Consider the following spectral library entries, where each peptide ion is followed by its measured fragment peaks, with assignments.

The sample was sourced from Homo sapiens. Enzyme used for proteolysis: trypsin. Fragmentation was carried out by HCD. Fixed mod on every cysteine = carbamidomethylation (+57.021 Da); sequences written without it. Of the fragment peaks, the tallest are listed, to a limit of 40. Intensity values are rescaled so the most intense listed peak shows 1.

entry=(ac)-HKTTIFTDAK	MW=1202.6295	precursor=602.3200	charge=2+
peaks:
110.072   0.03 imm(H)
129.103   0.02 y1-H2O
134.045   0.02
147.113   0.03 y1
155.093   0.02
166.050   0.01
183.077   0.09
185.091   0.01
200.103   0.23
218.149   0.11 y2
260.932   0.01
272.971   0.01
287.440   0.01
306.991   0.07
308.174   0.12 b2
395.207   0.01
396.870   0.01
402.192   0.02
434.229   0.01 y4
460.183   0.01
469.047   0.01
494.766   0.03
496.997   0.06
503.771   1.00
508.767   0.02
509.990   0.02
551.294   0.03
571.298   0.02
581.293   0.02 y5
593.320   0.08 p-H2O++
623.351   0.02 b5
696.329   0.02
751.410   0.03
822.447   0.02
896.471   0.13 y8
972.423   0.05
986.497   0.08 b8
1006.534   0.66
1057.537   0.02 b9
1066.585   0.07
END
ID confidence: fairly confident, 95%

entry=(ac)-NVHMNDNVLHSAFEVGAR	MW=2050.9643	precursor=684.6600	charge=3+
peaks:
110.072   0.84 imm(H)
120.081   0.06 imm(F)
136.076   0.05
175.119   0.12 y1
225.098   0.08 internal HS
230.077   0.08 internal ND
251.150   0.08 internal LH
269.105   0.07 internal HM
303.178   0.06 y3
363.177   0.13
365.192   0.07 a3
391.173   0.23
393.187   0.23 b3
402.247   0.31 y4
443.189   0.07 internal NDNV
478.242   0.22 y9-H2O++
487.247   0.15 y9++
522.212   0.08
524.230   0.08 b4
531.290   0.09 y5
678.359   0.25 y6
711.285   0.08
749.394   0.43 y7
751.284   0.07
753.294   0.09 b6
818.414   0.06 y8-H2O
824.375   0.09
830.404   0.09 y15++
836.427   1.00 y8
846.410   0.07
865.327   0.18
867.342   0.23 b7
955.471   0.11 y9-H2O
964.391   0.19
966.409   0.26 b8
973.486   0.57 y9
1077.473   0.07
1078.491   0.07
1079.492   0.11 b9
1086.566   0.21 y10
END
ID confidence: confident, 99%

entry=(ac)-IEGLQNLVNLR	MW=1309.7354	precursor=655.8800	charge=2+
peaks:
101.071   0.09 imm(Q)
102.056   0.09 imm(E)
110.072   0.08
120.081   0.45
128.107   1.00 a1
129.102   0.15
130.087   0.10
136.076   0.29
143.118   0.09
147.113   0.11
159.092   0.06
173.129   0.06
175.119   0.24 y1
183.149   0.07
201.124   0.07
211.145   0.17
228.135   0.09 internal NL
229.155   0.07
239.138   0.08
243.109   0.07 internal QN
257.149   0.26 a2
258.147   0.07
263.139   0.07
267.134   0.13 b2-H2O
285.144   0.26 b2
288.203   0.11 y2
324.157   0.10 b3-H2O
342.167   0.59 b3
385.220   0.08 y3-NH3
402.248   0.19 y3
501.315   0.24 y4
516.256   0.06
614.400   0.15 y5
711.416   0.06 y6-NH3
728.442   0.35 y6
839.477   0.18 y7-NH3
856.501   0.43 y7
1009.588   0.07 y9-NH3
1026.608   0.55 y9
1155.651   0.11 y10
END
ID confidence: fairly confident, 90%

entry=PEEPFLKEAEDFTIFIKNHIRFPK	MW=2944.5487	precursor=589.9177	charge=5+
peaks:
120.081   0.94 imm(F)
129.103   0.43 y1-H2O
187.144   0.10
199.108   0.26 a2
227.103   0.36 b2
233.165   0.20 internal FL-CO
244.166   0.11 y2
245.129   0.09 internal PF
261.160   0.08 internal FL
356.146   0.50 b3
433.928   0.08 y10+++
434.262   0.10 y10+++ isotope
456.265   0.11 y7++
511.800   0.07 y8-NH3++
520.314   0.31 y8++
547.337   0.17 y4
573.252   0.11
576.854   0.28 y9++
586.515   0.08 p-NH3^5
586.719   0.09 p-NH3^5 isotope
600.267   0.13 b5
641.877   0.15 y10-NH3++
643.301   0.39 b11++
644.295   0.12
650.389   1.00 y10++
660.418   0.15 y5
685.352   0.11 a6
702.838   0.08
706.930   0.42 y11++
707.431   0.42 y11++ isotope
713.350   0.24 b6
716.839   0.07 b12++
757.453   0.20 y12++
757.956   0.22 y12++ isotope
758.338   0.09
758.475   0.09
797.481   0.18 y6
911.524   0.27 y7
930.458   0.14
1039.618   0.16 y8
END
ID confidence: confident, 99%

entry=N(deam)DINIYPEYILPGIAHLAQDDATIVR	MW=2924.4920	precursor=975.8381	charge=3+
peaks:
136.076   0.12 imm(Y)
175.119   0.12 y1
200.140   0.13 internal IN-CO
203.066   0.08 a2
227.102   0.18 internal PE
228.134   0.24 internal IN
231.061   0.12 b2
249.160   0.07
344.145   0.21 b3
390.166   0.59 internal YPE
441.161   0.11 b4-NH3
458.188   0.28 b4
475.256   0.18
503.250   0.33 internal IYPE
526.251   0.08
543.277   0.13 a5
554.244   0.09 b5-NH3
559.357   0.22 y5
571.272   0.20 b5
588.341   0.08
589.344   0.11 internal PGIAHL
616.337   0.12 internal PEYIL
674.386   0.10 y6
779.400   0.12
788.927   0.28 y15++
789.426   0.37 y15++ isotope
988.507   0.13 y9
1096.594   0.08 y20++
1097.086   0.20
1101.592   0.10 y10
1178.124   0.14 y21++
1238.651   0.14 y11
1309.685   0.14 y12
1310.698   0.22 y12 isotope
1479.792   0.10 y14
1576.842   0.82 y15
1577.844   1.00 y15 isotope
1689.946   0.11 y16
1690.932   0.18
1915.412   0.08
END
ID confidence: confident, 99%